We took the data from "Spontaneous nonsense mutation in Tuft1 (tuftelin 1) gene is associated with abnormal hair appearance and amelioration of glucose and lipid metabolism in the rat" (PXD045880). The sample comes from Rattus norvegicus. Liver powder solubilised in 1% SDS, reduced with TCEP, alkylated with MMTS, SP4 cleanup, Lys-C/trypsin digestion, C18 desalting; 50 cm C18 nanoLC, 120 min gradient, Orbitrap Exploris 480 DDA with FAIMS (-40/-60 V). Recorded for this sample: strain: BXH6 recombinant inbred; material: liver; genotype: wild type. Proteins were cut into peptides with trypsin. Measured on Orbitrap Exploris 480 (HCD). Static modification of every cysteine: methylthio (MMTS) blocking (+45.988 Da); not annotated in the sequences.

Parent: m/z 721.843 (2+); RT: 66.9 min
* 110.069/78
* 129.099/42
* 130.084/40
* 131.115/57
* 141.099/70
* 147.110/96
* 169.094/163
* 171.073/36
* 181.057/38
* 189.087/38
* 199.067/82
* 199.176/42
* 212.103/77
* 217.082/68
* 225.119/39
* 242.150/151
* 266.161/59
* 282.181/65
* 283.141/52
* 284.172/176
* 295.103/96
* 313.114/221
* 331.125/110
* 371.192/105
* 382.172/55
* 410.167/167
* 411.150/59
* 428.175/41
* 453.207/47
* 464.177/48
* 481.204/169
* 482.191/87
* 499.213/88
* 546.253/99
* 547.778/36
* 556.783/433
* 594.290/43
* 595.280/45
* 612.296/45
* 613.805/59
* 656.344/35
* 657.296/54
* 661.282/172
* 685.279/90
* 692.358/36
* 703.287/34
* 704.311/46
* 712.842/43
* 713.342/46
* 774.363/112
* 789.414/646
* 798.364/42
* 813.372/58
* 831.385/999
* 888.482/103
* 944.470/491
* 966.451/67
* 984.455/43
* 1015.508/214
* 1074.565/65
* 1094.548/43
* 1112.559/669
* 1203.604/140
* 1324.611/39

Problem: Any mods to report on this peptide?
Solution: No modification to report.

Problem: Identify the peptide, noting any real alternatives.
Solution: ESNPALGIDCLHK, probability 99%

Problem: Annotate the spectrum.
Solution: y2 284.172 | y4 546.253 | y5 661.282 | y6 774.363 | y7 831.385 | y8 944.470 | y9 1015.508 | y10 1112.559 | y10 2+ 556.783 | y11 2+ 613.805 | b2 217.082 | b3 331.125 | b4 428.175 | b5 499.213 | b6 612.296 | y2-H2O 266.161 | y7-H2O 813.372 | y10-H2O 1094.548 | y10-H2O 2+ 547.778 | b3-H2O 313.114 | b4-H2O 410.167 | b4-NH3 411.150 | b5-H2O 481.204 | b5-NH3 482.191 | b6-H2O 594.290 | a2 189.087 | p-H2O 2+ 712.842 | internal NP 212.103 | internal ALG 242.150 | internal PAL 282.181 | internal NPA 283.141 | p-H2O 2+ isotope 713.342